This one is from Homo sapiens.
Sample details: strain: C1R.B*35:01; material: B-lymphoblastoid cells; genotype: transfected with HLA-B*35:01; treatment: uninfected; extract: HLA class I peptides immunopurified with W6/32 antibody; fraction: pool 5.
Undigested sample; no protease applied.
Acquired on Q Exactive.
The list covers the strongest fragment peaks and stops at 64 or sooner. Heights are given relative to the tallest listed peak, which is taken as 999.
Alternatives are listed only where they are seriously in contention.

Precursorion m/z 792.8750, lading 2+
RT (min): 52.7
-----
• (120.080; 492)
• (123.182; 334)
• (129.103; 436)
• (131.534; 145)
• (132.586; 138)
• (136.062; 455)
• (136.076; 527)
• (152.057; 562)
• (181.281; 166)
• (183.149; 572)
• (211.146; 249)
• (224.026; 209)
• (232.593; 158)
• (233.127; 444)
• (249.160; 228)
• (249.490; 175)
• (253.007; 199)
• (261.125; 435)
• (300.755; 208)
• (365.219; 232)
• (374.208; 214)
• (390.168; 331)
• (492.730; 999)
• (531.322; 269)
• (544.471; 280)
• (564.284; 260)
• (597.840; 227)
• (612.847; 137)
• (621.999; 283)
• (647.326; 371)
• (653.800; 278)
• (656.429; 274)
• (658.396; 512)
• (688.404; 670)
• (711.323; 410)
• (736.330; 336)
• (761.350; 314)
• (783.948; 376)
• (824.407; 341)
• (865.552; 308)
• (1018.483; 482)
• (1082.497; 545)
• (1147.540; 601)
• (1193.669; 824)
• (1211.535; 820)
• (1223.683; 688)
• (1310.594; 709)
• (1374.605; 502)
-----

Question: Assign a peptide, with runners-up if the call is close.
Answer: LPYEEEIM(+15.99)RNQF [firm]

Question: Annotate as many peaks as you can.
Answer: y9 at 1211.535 | y10-64 at 1310.594 | y9-64 at 1147.540 | a2 at 183.149 | y8 at 1082.497 | imm. Y at 136.076 | y10 at 1374.605 | imm. F at 120.080 | y5 at 711.323 | y5-64 at 647.326 | y6 at 824.407 | y11^2 at 736.330 | internal PYE at 390.168 | y4 at 564.284 | b2 at 211.146 | b3 at 374.208

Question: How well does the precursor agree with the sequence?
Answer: The mass error is +4.1 ppm, as the calculated m/z is 792.8718.

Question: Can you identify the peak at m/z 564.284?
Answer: At m/z 564.284: y4, corresponding to the last 4 residues (RNQF), charge 1+.

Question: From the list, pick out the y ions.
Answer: y4, y5, y6, y8, y9, y10 and y11.

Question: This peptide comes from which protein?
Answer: Pre-mRNA-splicing factor SYF1 (XAB2, Q9HCS7), residues 22 to 33.